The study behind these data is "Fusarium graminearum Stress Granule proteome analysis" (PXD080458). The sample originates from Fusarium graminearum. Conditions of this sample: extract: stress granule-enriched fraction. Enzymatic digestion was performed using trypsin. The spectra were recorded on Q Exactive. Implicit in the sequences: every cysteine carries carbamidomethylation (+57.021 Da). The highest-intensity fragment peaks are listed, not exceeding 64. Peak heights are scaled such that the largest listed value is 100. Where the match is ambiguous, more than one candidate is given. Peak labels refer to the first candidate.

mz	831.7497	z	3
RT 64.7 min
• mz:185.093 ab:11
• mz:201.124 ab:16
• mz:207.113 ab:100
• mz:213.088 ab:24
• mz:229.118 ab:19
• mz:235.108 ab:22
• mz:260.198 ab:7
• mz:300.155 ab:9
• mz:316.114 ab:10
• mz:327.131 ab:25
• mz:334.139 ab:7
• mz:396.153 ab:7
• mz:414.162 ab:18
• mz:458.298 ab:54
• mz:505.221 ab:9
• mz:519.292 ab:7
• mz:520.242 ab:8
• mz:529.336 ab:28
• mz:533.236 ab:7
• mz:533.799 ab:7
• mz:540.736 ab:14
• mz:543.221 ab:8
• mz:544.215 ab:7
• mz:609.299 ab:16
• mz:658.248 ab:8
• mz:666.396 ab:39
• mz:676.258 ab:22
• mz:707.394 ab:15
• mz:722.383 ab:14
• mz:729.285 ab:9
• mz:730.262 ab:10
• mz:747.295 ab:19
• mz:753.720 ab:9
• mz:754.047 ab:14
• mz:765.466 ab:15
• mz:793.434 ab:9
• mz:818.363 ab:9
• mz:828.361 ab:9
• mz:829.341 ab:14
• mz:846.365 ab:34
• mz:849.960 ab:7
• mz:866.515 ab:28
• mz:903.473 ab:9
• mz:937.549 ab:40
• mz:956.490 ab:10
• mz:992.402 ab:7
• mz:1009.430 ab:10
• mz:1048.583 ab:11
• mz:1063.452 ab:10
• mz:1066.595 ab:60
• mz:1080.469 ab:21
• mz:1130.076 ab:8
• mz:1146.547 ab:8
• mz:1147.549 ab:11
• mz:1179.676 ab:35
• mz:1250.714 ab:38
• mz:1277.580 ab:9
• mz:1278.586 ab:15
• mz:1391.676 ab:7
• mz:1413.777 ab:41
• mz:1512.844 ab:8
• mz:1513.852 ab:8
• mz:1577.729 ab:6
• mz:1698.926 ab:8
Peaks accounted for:
- y2 +LK, 260.198
- y4 +PT, 458.298
- y5 +A, 529.336
- y6 +H, 666.396
- y7 +V, 765.466
- y8 +T, 866.515
- y9 +A, 937.549
- y10 +E, 1066.595
- y10++, 533.799
- y11 +I, 1179.676
- y12 +A, 1250.714
- y13 +Y, 1413.777
- y13++, 707.394
- y14 +V, 1512.844
- y16 +DA, 1698.926
- y16++, 849.960
- y21++, 1130.076
- y21+++, 753.720
- b2 +SF, 235.108
- b10, 1080.469
- y10-H2O, 1048.583
- b5-H2O, 543.221
- a2, 207.113
- internal PD-CO, 185.093
- internal TV, 201.124
- internal PD, 213.088
- internal PDN, 327.131
- internal FDA, 334.139
- internal PDNS, 414.162
- internal PDNSFD, 676.258
- y14 13C, 1513.852
Top hit: SFPDNSFDAVYAIEATVHAPTLK [almost certain, 99%]
PTMs: none | Formula: C114H169N27O36 | Monoisotopic mass: 2492.2224 Da | Mass error: +2.0 ppm | Explained intensity: 67% | Cleavages seen: 14 of 22 | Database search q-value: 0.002 | Source protein: Sterol 24-C-methyltransferase ERG6A (FG02783.1, I1RGC4) | Location: 193-215 | Neutral mass: 2492.227 Da